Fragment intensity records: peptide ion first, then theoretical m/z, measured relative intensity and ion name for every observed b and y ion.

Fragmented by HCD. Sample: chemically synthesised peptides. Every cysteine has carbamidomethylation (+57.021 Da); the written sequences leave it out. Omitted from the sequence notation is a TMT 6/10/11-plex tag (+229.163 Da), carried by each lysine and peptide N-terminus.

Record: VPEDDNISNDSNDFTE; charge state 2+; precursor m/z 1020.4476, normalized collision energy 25
148.060 4 y1+
249.108 33 y2+
329.239 66 b1+
396.177 14 y3+
511.203 2 y4+
555.334 8 b3+
625.246 2 y5+
670.361 9 b4+
712.278 3 y6+
785.388 12 b5+
827.305 2 y7+
899.431 22 b6+
941.348 3 y8+
1012.515 100 b7+
1028.380 8 y9+
1099.547 23 b8+
1213.590 15 b9+
1328.617 12 b10+
1415.649 6 b11+
1529.692 3 b12+
1644.719 4 b13+

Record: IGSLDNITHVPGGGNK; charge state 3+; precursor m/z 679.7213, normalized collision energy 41
343.254 10 b1+
376.276 14 y1+
379.722 7 y6++
400.276 4 b2+
487.308 14 b3+
490.319 5 y2+
547.340 5 y3+
590.830 3 b9++
600.392 14 b4+
604.362 10 y4+
661.383 22 y5+
715.419 44 b5+
758.436 100 y6+
829.462 67 b6+
857.504 6 y7+
942.546 22 b7+
1043.593 26 b8+

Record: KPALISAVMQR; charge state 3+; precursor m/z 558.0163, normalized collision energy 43
175.119 82 y1+
294.218 43 b1++
303.178 11 y2+
342.744 13 b2++
378.263 86 b3++
434.218 12 y3+
434.805 81 b4++
491.347 50 b5++
533.286 15 y4+
534.863 100 b6++
570.381 64 b7++
587.428 29 b1+
604.324 16 y5+
619.915 12 b8++
691.356 54 y6+
749.465 3 b10++
755.518 7 b3+
804.440 28 y7+
868.602 8 b4+
917.524 12 y8+
988.561 8 y9+
1085.614 72 y10+
1139.755 4 b7+

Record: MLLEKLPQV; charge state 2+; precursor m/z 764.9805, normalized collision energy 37
246.145 3 y2+
343.198 37 y3+
361.211 51 b1+
456.282 4 y4+
474.295 39 b2+
537.343 100 b5++
587.379 24 b3+
593.885 92 b6++
642.412 8 b7++
706.441 37 b8++
716.421 38 b4+
813.540 11 y5+
942.582 11 y6+
1055.666 10 y7+
1073.679 17 b5+
1168.750 12 y8+
1186.763 13 b6+